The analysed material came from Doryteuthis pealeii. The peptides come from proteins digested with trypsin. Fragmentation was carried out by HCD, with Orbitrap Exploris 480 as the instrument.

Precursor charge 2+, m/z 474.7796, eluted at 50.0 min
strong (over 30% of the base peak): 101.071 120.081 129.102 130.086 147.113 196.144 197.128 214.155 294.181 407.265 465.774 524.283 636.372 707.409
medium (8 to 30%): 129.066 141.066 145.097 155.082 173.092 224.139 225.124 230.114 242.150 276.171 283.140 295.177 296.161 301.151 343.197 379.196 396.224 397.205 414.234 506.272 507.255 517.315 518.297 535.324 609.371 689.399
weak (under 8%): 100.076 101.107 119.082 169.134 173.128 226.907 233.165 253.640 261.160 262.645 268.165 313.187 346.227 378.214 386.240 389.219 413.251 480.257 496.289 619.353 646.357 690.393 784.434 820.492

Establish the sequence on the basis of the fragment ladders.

Precursor m/z 474.7796, charge 2+, neutral mass 947.545 Da.

With water plus a proton (19.018) as the starting point, the y ladder from the C-terminus reads:
y1 147.113: +128.095 = K
y2 294.181: +147.068 = F
y3 407.265: +113.084 = L/I
y4 535.324: +128.059 = Q
y5 636.372: +101.048 = T
y6 707.409: +71.037 = A
y7 820.492: +113.083 = L/I
The gap from the last y ion to the whole peptide (MH+) is 128.06, which corresponds to Q

The b-ion series, read from the N-terminus, with a start of 1.007 (one proton):
b2 242.150: +241.143 = tentatively L/I + Q, order unknown
b3 313.187: +71.037 = A
b4 414.234: +101.047 = T

The match is QLATQLFK (calculated mass 947.544 Da). Note that the steps do not separate L from I.

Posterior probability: 99%
Labelled peaks: 101.071 -> a1 | 101.107 -> K immonium | 120.081 -> F immonium | 129.102 -> y1-H2O | 130.086 -> y1-NH3 | 145.097 -> internal AT-CO | 147.113 -> y1 | 155.082 -> internal AT-H2O | 173.092 -> internal AT | 214.155 -> a2 | 224.139 -> b2-H2O | 225.124 -> b2-NH3 | 230.114 -> internal TQ | 233.165 -> internal LF-CO | 242.150 -> b2 | 261.160 -> internal LF | 268.165 -> y4++ | 276.171 -> y2-H2O | 283.140 -> internal ATQ-H2O | 294.181 -> y2 | 295.177 -> b3-H2O | 296.161 -> b3-NH3 | 301.151 -> internal ATQ | 313.187 -> b3 | 343.197 -> internal TQL | 386.240 -> a4 | 389.219 -> internal QLF | 396.224 -> b4-H2O | 397.205 -> b4-NH3 | 407.265 -> y3 | 414.234 -> b4 | 465.774 -> parent-H2O++ | 517.315 -> y4-H2O | 518.297 -> y4-NH3 | 524.283 -> b5-H2O | 535.324 -> y4 | 636.372 -> y5 | 689.399 -> y6-H2O | 707.409 -> y6 | 784.434 -> b7-H2O | 820.492 -> y7